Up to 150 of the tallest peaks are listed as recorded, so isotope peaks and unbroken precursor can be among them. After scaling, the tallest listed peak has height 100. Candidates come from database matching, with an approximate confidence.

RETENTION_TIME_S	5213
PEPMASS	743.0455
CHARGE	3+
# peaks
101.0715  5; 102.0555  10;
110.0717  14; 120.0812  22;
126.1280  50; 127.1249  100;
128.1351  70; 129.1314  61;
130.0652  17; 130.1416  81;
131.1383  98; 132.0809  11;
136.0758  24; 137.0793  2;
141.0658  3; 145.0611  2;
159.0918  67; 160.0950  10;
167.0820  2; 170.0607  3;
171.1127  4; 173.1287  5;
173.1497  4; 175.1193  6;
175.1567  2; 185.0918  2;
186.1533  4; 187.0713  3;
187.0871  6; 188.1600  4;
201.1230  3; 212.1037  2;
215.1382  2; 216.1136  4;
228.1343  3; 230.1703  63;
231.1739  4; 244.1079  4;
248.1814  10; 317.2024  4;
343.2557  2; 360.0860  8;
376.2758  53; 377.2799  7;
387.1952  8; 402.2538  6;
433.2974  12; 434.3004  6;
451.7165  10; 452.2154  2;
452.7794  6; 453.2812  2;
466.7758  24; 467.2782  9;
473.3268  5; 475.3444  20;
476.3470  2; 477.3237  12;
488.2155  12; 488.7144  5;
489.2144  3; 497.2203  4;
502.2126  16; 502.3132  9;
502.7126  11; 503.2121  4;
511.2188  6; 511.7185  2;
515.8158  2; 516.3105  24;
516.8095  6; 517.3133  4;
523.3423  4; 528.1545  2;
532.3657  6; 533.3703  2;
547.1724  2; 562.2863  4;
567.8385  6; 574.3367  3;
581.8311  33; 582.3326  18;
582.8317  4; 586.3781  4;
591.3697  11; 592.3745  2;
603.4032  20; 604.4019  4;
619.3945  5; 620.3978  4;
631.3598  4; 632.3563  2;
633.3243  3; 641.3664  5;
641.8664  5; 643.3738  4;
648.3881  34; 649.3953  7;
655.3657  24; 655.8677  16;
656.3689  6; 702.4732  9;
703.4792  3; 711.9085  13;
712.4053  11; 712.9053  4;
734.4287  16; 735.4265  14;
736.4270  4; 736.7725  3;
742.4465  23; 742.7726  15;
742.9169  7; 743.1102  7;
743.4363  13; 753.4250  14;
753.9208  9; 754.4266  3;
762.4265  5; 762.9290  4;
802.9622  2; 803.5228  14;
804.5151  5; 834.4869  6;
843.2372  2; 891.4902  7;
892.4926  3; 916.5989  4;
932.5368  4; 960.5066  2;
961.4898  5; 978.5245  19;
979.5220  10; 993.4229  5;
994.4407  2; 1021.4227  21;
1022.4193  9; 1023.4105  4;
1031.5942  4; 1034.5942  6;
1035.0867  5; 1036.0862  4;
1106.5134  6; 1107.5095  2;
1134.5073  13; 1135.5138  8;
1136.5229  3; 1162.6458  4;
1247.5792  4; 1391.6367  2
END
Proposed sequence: (+229.16)-SCAAAGTECLISGWGNTK(+229.16)
Confidence: 99%
Matched intensity: 47%
Organism: Sus scrofa
Precursor neutral mass: 2226.115 Da
Annotation:
- 376.2758: y1
- 477.3237: y2
- 591.3697: y3
- 648.3881: y4
- 891.4902: y6
- 978.5245: y7
- 317.2024: b1
- 562.2863: b4
- 633.3243: b5
- 574.3367: y3-NH3
- 631.3598: y4-NH3
- 960.5066: y7-H2O
- 961.4898: y7-NH3
- 102.0555: Imm-E
- 159.0918: Imm-W
- 230.1703: cleaved tag
- 126.1280: reporter
- 127.1249: reporter
- 128.1351: reporter
- 129.1314: reporter
- 130.1416: reporter
- 131.1383: reporter
- 160.0950: Imm-W isotope
- 231.1739: cleaved tag isotope
- 377.2799: y1 isotope
- 592.3745: y3 isotope
- 649.3953: y4 isotope
- 892.4926: y6 isotope
- 979.5220: y7 isotope

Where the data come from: The sample is from Felis catus. The study looks for serum protein biomarkers of feline primary cardiomyopathy with congestive heart failure. Serum from cats with cardiomyopathy and congestive heart failure, cats with asymptomatic cardiomyopathy and healthy cats was compared by TMT-based quantitative proteomics. Each run is a TMT sixplex pool of five samples plus a pooled internal standard. Sample conditions: material: serum. Proteins were proteolysed with trypsin. The mass spectrometer used for acquisition was Q Exactive.